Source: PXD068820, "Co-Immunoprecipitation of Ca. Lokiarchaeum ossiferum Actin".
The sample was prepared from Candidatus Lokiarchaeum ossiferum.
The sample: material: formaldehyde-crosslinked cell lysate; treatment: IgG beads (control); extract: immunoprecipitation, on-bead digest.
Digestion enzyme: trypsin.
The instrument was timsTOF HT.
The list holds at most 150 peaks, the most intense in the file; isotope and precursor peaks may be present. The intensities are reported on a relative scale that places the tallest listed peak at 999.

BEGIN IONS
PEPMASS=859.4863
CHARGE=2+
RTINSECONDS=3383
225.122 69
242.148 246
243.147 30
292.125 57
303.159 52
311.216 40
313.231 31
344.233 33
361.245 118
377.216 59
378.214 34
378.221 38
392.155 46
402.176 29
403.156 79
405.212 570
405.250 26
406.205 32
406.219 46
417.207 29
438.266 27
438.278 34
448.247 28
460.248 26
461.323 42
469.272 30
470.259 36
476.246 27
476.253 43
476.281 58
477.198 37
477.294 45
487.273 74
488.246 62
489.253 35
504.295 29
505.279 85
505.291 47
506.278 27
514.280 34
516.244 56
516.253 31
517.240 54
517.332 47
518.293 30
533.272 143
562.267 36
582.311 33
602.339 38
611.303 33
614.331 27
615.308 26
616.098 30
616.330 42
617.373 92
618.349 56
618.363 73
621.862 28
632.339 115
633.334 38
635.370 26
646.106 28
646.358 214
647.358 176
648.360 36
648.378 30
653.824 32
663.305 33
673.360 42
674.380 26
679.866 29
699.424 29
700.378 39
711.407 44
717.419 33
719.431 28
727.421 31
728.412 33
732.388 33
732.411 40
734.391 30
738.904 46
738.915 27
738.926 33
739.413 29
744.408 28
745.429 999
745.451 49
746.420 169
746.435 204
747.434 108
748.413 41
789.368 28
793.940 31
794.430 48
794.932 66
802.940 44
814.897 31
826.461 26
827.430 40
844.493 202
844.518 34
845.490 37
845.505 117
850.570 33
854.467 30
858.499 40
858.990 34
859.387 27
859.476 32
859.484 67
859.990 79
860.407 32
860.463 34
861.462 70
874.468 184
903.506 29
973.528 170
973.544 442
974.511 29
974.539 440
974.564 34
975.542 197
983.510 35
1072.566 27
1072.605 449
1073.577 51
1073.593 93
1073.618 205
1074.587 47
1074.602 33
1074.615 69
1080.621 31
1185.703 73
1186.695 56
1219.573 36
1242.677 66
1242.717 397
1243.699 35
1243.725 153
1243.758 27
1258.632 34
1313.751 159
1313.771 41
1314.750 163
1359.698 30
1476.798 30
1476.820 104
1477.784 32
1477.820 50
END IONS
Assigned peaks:
361.245: y3
517.332: y5
648.378: y6
844.493: y8
973.544: y9
487.273: y9^2
1072.605: y10
1185.703: y11
1242.717: y12
621.862: y12^2
1313.751: y13
1476.820: y14
738.904: y14^2
802.940: y15^2
242.148: b2
405.212: b3
476.253: b4
533.272: b5
646.358: b6
745.429: b7
874.468: b8
973.528: b9
1258.632: b12
793.940: y15-H2O^2
794.430: y15-NH3^2
225.122: b2-NH3
516.244: b5-NH3
727.421: b7-H2O
728.412: b7-NH3
377.216: a3
505.279: a5
618.363: a6
859.484: parent^2
406.219: b3 iso1
506.278: a5 iso1
647.358: b6 iso1
648.360: b6 iso2
746.435: b7 iso1
747.434: b7 iso2
794.932: y15-NH3^2 iso1
845.490: y8 iso1
859.990: parent^2 iso1
974.539: y9 iso1
975.542: y9 iso2
1073.618: y10 iso1
1074.615: y10 iso2
1243.725: y12 iso1
1314.750: y13 iso1
1477.820: y14 iso1
Ranking:
#1 IQYAGLVEVPMGVTIK 99%
Modifications: none
Molecular formula: C79H132N18O22S
Matched intensity: 65%
Bonds covered: 13 of 15
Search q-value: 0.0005
Protein match: 4Fe-4S ferredoxin-type domain-containing protein (NEF87_001208, A0ABY6HN34)